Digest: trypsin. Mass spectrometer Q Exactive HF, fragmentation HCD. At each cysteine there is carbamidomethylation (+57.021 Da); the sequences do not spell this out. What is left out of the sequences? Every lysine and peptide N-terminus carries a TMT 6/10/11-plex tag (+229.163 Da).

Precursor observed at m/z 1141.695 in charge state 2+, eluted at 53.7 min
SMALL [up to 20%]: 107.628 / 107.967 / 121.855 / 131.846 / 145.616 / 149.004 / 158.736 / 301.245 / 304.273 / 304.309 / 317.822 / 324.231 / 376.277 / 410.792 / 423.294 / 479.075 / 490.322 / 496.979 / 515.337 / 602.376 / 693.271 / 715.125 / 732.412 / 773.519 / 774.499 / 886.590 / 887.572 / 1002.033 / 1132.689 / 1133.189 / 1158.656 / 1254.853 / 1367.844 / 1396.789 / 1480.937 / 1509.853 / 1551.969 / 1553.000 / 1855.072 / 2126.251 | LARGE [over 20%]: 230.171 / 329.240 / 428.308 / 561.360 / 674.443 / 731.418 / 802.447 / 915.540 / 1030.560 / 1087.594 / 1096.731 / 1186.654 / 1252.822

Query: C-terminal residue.
The residue is lysine (K).

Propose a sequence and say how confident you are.
VVSSEALDGVPILVLANK
Confidence: 99%

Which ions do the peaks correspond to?
376.277 y_1; 490.322 y_2; 561.360 y_3; 674.443 y_4; 773.519 y_5; 886.590 y_6; 1096.731 y_8; 1252.822 y_10; 1367.844 y_11; 1480.937 y_12; 1551.969 y_13; 1855.072 y_16; 329.240 b_1; 428.308 b_2; 515.337 b_3; 602.376 b_4; 731.418 b_5; 802.447 b_6; 915.540 b_7; 1030.560 b_8; 1087.594 b_9; 1186.654 b_10; 1396.789 b_12; 1509.853 b_13; 301.245 a_1; 1158.656 a_10; 1132.689 prec-H2O²⁺; 1133.189 prec-NH3²⁺; 324.231 int(PIL); 423.294 int(VPIL); 230.171 tag ion

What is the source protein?
ADP-ribosylation factor-related protein 1 (Arfrp1, Q63055), residues 118 to 135.

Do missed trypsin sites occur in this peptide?
No missed sites.

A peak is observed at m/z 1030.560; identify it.
m/z 1030.560 corresponds to b_8, i.e. the first 8 residues (VVSSEALD), charge 1+.

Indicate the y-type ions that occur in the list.
y1, y2, y3, y4, y5, y6, y8, y10, y11, y12, y13 and y16.